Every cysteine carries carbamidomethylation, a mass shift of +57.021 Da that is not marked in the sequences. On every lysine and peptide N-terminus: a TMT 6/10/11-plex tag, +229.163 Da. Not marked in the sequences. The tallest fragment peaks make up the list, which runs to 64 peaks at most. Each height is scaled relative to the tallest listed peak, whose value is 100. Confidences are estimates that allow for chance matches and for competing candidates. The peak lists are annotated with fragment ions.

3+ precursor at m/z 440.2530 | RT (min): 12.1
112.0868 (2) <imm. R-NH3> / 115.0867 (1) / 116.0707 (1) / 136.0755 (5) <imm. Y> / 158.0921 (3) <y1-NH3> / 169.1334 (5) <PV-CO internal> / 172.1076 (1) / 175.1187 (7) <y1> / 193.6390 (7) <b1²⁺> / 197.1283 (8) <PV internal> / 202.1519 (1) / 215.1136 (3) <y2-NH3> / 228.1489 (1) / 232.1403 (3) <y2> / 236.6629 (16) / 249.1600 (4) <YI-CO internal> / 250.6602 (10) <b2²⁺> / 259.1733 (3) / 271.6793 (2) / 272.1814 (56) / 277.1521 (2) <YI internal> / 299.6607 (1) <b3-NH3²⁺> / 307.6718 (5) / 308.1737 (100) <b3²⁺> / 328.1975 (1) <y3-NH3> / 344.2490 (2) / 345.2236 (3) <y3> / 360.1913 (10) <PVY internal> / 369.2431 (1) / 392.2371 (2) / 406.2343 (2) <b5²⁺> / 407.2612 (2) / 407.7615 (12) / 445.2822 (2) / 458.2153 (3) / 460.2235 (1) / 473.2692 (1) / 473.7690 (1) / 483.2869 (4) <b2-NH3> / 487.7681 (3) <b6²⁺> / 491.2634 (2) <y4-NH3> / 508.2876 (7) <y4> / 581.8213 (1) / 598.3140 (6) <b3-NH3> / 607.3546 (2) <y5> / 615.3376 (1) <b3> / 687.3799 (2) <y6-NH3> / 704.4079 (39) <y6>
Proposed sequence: RNDPVYIGR
Certainty: 0.99
Mods: only the fixed ones | Elemental formula: C55[13C]4H96N17[15N]O16 | Calculated monoisotopic mass: 1317.7356 Da | Error: +1.2 ppm | Share of listed intensity explained: 68% | Cleavages seen: 8 of 8 | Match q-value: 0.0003

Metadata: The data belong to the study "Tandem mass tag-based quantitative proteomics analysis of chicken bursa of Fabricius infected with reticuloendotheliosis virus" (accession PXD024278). Source organism: Gallus gallus. Proteins were proteolysed with trypsin. How were the spectra acquired? On Q Exactive Plus, using HCD.